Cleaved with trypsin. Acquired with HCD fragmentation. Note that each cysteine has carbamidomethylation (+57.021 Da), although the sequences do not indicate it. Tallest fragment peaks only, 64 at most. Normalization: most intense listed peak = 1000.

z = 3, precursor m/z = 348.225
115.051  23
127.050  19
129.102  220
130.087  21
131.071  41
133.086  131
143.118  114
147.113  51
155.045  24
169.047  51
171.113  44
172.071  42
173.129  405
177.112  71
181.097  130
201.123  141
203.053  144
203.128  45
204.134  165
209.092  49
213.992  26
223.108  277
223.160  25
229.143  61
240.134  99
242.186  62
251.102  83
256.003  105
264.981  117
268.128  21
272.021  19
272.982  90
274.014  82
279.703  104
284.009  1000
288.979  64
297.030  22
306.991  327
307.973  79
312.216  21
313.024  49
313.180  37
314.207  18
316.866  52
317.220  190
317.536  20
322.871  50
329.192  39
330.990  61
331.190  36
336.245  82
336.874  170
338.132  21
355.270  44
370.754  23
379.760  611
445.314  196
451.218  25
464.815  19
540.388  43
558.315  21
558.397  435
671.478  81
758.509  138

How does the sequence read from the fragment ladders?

The 3+ precursor ion, m/z 348.225, has neutral mass 1041.653 Da.

y series, read from the C-terminus, beginning at water plus a proton (19.018):
y1 147.113: +128.095 = K
y2 204.134: +57.021 = G
y3 317.220: +113.086 = L/I
y4 445.314: +128.094 = K
y5 558.397: +113.083 = L/I
y6 671.478: +113.081 = L/I
y7 758.509: +87.031 = S
Gap between the last y ion and the whole peptide (MH+): 284.15 = a gap, perhaps Q + R

What the steps support is [gap 284.15]SLLKLGK; they leave the rest open. L is written for L/I.

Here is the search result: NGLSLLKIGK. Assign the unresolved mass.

NGL accounts for the 284.15 gap (calc. 284.148).
Whole peptide: calculated 1041.655 Da, measured 1041.653.

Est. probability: 0.99
Interpreted peaks: 147.113 (y1+ +K), 204.134 (y2+ +G), 317.220 (y3+ +I), 445.314 (y4+ +K), 223.160 (y4++), 558.397 (y5+ +L), 279.703 (y5++), 671.478 (y6+ +L), 336.245 (y6++), 758.509 (y7+ +S), 379.760 (y7++), 464.815 (y9++ +GL), 172.071 (b2+ +NG), 129.102 (y1-H2O+), 130.087 (y1-NH3+), 370.754 (y7-H2O++), 155.045 (b2-NH3+), 268.128 (b3-NH3+), 314.207 (int LSL), 355.270 (int LLK)